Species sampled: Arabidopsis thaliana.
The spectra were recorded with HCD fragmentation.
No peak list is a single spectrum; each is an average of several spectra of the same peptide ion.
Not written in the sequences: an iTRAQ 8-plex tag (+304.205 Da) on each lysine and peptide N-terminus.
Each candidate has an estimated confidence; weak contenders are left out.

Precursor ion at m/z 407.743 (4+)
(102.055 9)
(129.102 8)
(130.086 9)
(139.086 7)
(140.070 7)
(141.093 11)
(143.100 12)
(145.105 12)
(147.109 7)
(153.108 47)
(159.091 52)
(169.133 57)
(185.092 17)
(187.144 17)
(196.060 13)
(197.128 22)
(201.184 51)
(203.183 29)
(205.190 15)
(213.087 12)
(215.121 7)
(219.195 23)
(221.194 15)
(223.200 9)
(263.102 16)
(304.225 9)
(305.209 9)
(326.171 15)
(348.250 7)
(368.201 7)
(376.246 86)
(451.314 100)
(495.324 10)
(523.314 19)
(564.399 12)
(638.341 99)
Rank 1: AFDPVETIK (firm)
Formula: C61[13C]14H122N16[15N]2O21
Monoisotopic mass: 1626.9442 Da
Bonds covered: 5 of 8
Taxon: Arabidopsis thaliana
Residues whose order the peaks leave open: P4-T7
Peak annotations:
(102.055 9) = imm(E)
(129.102 8) = ?
(130.086 9) = ?
(139.086 7) = ?
(140.070 7) = ?
(141.093 11) = ?
(143.100 12) = ?
(145.105 12) = ?
(147.109 7) = ?
(153.108 47) = ?
(159.091 52) = ?
(169.133 57) = ?
(185.092 17) = ?
(187.144 17) = ?
(196.060 13) = ?
(197.128 22) = ?
(201.184 51) = ?
(203.183 29) = ?
(205.190 15) = ?
(213.087 12) = ?
(215.121 7) = ?
(219.195 23) = ?
(221.194 15) = ?
(223.200 9) = ?
(263.102 16) = ?
(304.225 9) = ?
(305.209 9) = cleaved tag
(326.171 15) = int. PVE
(348.250 7) = a1
(368.201 7) = ?
(376.246 86) = b1
(451.314 100) = y1
(495.324 10) = a2
(523.314 19) = b2
(564.399 12) = y2
(638.341 99) = b3